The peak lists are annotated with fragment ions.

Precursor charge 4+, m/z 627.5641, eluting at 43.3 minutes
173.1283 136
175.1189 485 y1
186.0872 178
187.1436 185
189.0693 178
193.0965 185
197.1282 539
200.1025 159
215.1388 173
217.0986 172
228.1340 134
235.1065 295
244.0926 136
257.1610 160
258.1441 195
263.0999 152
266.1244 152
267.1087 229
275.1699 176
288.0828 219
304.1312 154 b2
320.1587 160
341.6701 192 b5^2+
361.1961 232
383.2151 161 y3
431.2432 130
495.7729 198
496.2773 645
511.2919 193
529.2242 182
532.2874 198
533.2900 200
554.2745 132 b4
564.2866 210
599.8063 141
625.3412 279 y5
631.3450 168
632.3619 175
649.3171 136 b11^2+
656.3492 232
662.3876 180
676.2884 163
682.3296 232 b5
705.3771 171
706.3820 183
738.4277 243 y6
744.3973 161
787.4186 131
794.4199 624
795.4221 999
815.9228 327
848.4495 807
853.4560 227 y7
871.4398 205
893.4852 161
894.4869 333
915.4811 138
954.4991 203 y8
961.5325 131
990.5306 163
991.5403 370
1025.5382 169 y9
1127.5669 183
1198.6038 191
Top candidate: [+57.0215]-VM[+15.9949]IHQPLGGYQGQATDIEIHAR
Est. probability: 85%
Modified residues: carbamidomethylation on the N-terminus and oxidation on M2
Chemical formula: C108H171N33O34S
Theoretical neutral mass: 2506.2387 Da
Matched intensity: 17%
Bond coverage: 11 of 21
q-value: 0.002
From protein: ATP-dependent Clp protease proteolytic subunit (clpP, P0A6G9)
Location: 133-154
Order taken from the database: V1-M2, I3-H4, P6-Q11, G12-Q13, E18-I19, H20-A21

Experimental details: Taxonomy: Escherichia coli. The digest was prepared with trypsin. Spectra were recorded on Q Exactive using HCD fragmentation.